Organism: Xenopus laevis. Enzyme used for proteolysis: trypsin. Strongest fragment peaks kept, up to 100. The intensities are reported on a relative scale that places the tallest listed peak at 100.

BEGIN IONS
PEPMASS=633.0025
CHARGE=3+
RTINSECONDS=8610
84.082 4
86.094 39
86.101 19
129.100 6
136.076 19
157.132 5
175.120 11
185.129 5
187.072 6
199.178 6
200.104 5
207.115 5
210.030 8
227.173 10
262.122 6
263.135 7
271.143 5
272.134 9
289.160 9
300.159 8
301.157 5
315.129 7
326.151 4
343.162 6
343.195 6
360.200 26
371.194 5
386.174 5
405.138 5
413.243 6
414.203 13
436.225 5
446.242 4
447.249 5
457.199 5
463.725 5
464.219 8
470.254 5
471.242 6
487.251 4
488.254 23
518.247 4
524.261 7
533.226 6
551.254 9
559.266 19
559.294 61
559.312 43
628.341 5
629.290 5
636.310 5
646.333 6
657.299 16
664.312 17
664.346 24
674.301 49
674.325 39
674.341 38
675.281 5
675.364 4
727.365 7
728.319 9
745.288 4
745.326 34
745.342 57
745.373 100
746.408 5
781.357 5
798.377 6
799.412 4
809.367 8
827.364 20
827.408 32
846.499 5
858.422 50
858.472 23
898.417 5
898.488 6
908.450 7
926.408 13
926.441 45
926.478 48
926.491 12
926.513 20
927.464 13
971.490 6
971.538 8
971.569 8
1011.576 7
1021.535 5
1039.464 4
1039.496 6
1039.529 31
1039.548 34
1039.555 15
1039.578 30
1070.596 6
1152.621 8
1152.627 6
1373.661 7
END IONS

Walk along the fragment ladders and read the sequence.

Precursor (3+) at m/z 633.0025: neutral mass 1895.986 Da.

y-ion series, C-terminus onward, starting at 19.018 (water plus a proton):
y1 175.120: +156.102 = R
y2 289.160: +114.040 = N
y3 360.200: +71.040 = A
y4 488.254: +128.054 = Q
y5 559.294: +71.040 = A
y6 674.325: +115.031 = D
y7 745.373: +71.048 = A
y9 971.538: +226.165 = possibly L/I + L/I
y10 1070.596: +99.058 = V
Whole peptide (MH+) minus the last y ion: 826.40 = a stretch that the mass alone does not identify

The b ions, taken from the N-terminus, build up from a proton (1.007):
b 301.157: +300.150 = a stretch that the mass alone does not identify
b 464.219: +163.062 = Y
b 551.254: +87.035 = S
b 664.346: +113.092 = L/I
b 827.408: +163.062 = Y
b 926.478: +99.070 = V
b 1039.548: +113.070 = L/I
b 1152.627: +113.079 = L/I

That gives [gap 300.150]YSLYVLLADAQANR; these steps do not settle the rest. Any L could be I.

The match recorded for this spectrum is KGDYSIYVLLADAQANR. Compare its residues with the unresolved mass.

The gap of 300.150 is KGD, calculated 300.143.
The whole peptide comes to 1895.974 Da, against 1895.986 measured.

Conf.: secure, 99%
Interpreted peaks:
84.082  immonium K-NH3
86.094  immonium L/I
136.076  immonium Y
157.132  internal LA-CO
175.120  y1
185.129  internal LA
187.072  internal AD
199.178  internal LL-CO
200.104  internal AQ
227.173  internal LL
263.135  internal YV
271.143  internal AQA
272.134  y2-NH3
289.160  y2
300.159  internal LAD
301.157  b3
315.129  internal DAQ
343.162  y3-NH3
360.200  y3
371.194  internal LADA
386.174  internal ADAQ
413.243  internal LLAD
414.203  b7++
436.225  a4
463.725  b8++
464.219  b4
470.254  y4-H2O
471.242  y4-NH3
488.254  y4
533.226  b5-H2O
551.254  b5
559.294  y5
646.333  b6-H2O
657.299  y6-NH3
664.346  b6
674.325  y6
727.365  y7-H2O
728.319  y7-NH3
745.373  y7
799.412  a7
809.367  b7-H2O
827.408  b7
858.422  y8
908.450  b8-H2O
926.478  b8
971.538  y9
1021.535  b9-H2O
1039.548  b9
1070.596  y10
1152.627  b10